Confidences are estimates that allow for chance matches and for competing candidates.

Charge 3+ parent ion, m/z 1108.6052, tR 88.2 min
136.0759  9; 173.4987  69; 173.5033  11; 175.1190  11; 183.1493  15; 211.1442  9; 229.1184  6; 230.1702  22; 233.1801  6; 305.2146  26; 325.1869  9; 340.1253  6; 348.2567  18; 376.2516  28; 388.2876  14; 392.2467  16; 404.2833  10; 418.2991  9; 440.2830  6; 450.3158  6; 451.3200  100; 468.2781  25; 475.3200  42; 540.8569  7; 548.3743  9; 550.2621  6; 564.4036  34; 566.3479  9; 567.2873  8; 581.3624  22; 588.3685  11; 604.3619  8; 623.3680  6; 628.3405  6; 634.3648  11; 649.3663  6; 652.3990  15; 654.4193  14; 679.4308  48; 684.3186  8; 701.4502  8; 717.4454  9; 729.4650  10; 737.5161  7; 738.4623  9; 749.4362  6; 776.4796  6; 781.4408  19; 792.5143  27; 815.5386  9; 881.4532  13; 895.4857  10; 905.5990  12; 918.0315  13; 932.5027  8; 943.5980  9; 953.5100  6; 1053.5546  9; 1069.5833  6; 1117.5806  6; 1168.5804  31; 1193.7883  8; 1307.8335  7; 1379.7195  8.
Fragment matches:
451.3200  y(1)+
305.2146  whole tag
654.4193  b(6)++
918.0315  b(11)++
881.4532  y(5)+
729.4650  b(8)-H2O++
566.3479  y(2)+
738.4623  b(8)++
325.1869  internal LNP
1193.7883  b(5)+
737.5161  b(1)+
1307.8335  b(6)+
540.8569  b(4)++
1117.5806  y(7)+
623.3680  y(3)+
Leading candidate: (tmtpro)-K(tmtpro)FPVLNPATEEVIC(cam)HVEEGDK(tmtpro)
Probability correct: 50%
Could also be: (tmtpro)-K(tmtpro)FPVINPATEEVIC(cam)HVEEGDK(tmtpro) [50%]

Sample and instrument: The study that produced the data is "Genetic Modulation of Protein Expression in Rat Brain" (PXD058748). Derived from Rattus norvegicus. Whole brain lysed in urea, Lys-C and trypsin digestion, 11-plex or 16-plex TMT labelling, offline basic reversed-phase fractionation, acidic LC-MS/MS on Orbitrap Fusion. Digestion was done with trypsin. The spectra come from Orbitrap Fusion, and fragmentation was by HCD.